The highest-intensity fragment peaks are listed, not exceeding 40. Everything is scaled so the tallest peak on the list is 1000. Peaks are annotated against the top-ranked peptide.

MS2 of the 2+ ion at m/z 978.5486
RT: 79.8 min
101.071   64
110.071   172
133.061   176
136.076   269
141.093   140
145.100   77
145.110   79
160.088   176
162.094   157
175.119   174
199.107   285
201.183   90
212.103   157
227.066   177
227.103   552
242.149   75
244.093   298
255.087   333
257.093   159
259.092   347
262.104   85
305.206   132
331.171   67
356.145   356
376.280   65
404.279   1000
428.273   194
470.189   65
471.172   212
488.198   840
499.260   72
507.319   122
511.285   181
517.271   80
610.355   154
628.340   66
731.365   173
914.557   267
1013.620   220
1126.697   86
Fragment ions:
| m/z | ion |
|---|---|
| 133.061 | y1 +N |
| 262.104 | y2 +E |
| 488.198 | y4 +PE |
| 404.279 | b1 +[iTRAQ8plex]-V |
| 914.557 | b6 |
| 1013.620 | b7 +V |
| 1126.697 | b8 +L |
| 244.093 | y2-H2O |
| 470.189 | y4-H2O |
| 471.172 | y4-NH3 |
| 376.280 | a1 |
| 356.145 | int PEE |
| 511.285 | int PATLQ |
| 610.355 | int PATLQV |
| 101.071 | imm Q |
Potential peptides:
- [iTRAQ8plex]-VPATLQVLQTLPEEN (confident, 99%)
Modified residues: an iTRAQ 8-plex tag on the N-terminus
Elemental formula: C80[13C]7H146N21[15N]O28
Calculated mass: 1955.0882 Da
Error: -2.8 ppm
Explained intensity: 48%
Source protein: Rho GTPase-activating protein 1 (ARHGAP1, Q07960)
Residues: 350-364
Species: Homo sapiens
Neutral mass: 1955.083 Da
Residues whose order the peaks leave open: P2-Q6, Q9-L11, P12-E13

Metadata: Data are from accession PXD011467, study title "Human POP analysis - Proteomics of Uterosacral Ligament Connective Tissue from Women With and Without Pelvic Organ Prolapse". Taxon: Homo sapiens. The sample: material: uterosacral ligament connective tissue. Protease for the digest: trypsin. Acquired on Q Exactive.